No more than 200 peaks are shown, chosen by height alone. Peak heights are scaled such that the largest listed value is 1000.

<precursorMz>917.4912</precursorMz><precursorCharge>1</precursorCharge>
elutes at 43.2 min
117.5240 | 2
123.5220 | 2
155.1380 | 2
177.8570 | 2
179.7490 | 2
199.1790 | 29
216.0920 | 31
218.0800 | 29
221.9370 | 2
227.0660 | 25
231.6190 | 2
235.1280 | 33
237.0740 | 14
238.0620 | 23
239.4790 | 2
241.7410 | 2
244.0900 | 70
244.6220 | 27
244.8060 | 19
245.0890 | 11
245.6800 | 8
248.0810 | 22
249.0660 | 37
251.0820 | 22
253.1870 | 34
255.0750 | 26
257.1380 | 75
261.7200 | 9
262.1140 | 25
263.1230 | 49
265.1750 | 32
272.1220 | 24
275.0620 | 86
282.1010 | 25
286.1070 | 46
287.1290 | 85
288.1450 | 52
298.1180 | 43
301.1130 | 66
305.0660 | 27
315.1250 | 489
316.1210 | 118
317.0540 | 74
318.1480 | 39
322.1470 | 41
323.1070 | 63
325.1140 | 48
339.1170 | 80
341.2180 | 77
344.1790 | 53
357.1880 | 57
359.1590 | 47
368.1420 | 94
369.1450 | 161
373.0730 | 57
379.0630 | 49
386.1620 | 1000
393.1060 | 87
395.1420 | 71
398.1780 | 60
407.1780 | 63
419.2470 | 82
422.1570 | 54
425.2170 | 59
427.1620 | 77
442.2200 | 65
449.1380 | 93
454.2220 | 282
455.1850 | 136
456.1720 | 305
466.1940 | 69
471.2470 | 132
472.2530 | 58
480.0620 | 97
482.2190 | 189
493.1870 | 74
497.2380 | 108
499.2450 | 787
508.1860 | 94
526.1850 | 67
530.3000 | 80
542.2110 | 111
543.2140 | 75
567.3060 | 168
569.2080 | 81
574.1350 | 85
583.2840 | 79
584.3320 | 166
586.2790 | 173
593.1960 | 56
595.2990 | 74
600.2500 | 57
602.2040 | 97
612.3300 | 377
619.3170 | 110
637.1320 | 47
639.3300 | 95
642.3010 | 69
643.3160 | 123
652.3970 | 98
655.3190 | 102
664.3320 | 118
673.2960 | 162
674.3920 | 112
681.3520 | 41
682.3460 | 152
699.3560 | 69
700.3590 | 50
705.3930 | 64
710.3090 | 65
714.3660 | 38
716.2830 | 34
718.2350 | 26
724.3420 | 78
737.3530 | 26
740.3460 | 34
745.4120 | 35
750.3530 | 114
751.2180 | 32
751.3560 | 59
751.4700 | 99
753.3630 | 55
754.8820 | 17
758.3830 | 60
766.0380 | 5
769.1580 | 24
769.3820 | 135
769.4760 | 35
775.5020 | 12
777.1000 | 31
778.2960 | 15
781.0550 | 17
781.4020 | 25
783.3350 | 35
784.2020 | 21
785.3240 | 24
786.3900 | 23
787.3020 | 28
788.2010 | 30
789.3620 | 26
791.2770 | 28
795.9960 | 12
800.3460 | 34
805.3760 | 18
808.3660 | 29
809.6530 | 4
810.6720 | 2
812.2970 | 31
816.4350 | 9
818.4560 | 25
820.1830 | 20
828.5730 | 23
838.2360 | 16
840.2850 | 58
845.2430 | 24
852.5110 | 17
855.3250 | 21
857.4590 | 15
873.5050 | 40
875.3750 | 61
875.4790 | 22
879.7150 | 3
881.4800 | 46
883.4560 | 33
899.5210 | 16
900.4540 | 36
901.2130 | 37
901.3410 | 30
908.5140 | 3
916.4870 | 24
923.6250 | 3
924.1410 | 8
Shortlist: {"NEAAILSSL": "almost certain"}
Explained intensity: 34%; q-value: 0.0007; Source protein: Importin-11 (IPO11, Q9UI26); Order not fixed by the main ion series: N1-E2
Marked peaks:
y4 419.25
y7 674.39
b2 244.09
b3 315.13
b4 386.16
b5 499.25
b6 612.33
b7 699.36
b8 786.39
b5-NH3 482.22
b6-NH3 595.30
b7-H2O 681.35
b7-NH3 682.35
a2 216.09
a3 287.13
a5 471.25
a6 584.33
precursor-NH3 900.45
int. EAA 272.12
b2 isotope 245.09
a5 isotope 472.25
b7 isotope 700.36

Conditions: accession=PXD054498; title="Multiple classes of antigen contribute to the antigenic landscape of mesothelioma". This one is from Homo sapiens. Experimental condition: material: pleural effusion cells; clinical group: epithelioid malignant pleural mesothelioma; extract: HLA class I peptides (W6/32 immunoprecipitation). Measurement was carried out with no protease digestion. For these measurements the instrument was Bruker Daltonics timsTOF series.